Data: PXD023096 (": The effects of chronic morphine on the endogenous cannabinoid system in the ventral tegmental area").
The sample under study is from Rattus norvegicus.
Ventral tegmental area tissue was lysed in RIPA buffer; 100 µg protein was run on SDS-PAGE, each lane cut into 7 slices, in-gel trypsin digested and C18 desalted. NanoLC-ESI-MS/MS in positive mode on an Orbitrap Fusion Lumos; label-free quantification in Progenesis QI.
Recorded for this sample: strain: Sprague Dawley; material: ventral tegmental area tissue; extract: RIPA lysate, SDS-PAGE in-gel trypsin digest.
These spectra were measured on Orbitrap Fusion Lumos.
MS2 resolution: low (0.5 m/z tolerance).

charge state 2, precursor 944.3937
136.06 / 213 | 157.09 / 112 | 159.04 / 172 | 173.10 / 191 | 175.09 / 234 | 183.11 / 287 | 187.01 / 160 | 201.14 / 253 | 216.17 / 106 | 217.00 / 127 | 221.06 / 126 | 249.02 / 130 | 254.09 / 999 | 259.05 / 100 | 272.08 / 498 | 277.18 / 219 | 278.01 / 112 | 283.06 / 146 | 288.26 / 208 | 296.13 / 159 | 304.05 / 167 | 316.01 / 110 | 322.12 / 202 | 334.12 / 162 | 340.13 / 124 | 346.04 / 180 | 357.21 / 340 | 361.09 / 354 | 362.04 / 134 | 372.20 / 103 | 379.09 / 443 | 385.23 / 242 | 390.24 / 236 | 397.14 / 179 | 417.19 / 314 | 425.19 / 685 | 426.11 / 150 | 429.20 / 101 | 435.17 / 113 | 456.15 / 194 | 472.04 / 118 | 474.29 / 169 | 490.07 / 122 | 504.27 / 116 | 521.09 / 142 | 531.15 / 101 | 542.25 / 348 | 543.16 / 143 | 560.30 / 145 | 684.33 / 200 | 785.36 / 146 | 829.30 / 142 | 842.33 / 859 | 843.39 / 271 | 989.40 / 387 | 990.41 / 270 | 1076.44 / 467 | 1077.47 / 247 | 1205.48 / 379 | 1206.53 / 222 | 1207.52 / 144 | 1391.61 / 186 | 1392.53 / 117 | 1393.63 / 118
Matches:
* LS[Phospho]LCGEESFGTGSDHIR	0.85
Modified residues: phosphorylation on S2; Chemical formula: C75H119N22O31PS; Calculated monoisotopic mass: 1886.7870 Da; Precursor error: -7.5 ppm; Explained intensity: 39%; Backbone bonds with an ion: 10 of 16; From protein: Phosphoglucomutase-1 (Pgm1, P38652); Residues: 371-387; Species: Rattus norvegicus; Observed mass: 1886.773 Da; Stretches of unproven order: L1-C4, G5-E6, G12-D14
What each peak is: 842.33 is y8, 425.19 is y3, 1076.44 is y10, 989.40 is y9, 1205.48 is y11, 183.11 is b2-H3PO4, 843.39 is y8 13C, 990.41 is y9 13C, 1077.47 is y10 13C, 175.09 is y1, 1206.53 is y11 13C, 288.26 is y2, 684.33 is y6, 456.15 is b5-H3PO4, 1391.61 is y13, 296.13 is b3-H3PO4, 426.11 is y3 13C, 785.36 is y7, 1392.53 is y13 13C, 157.09 is y1-H2O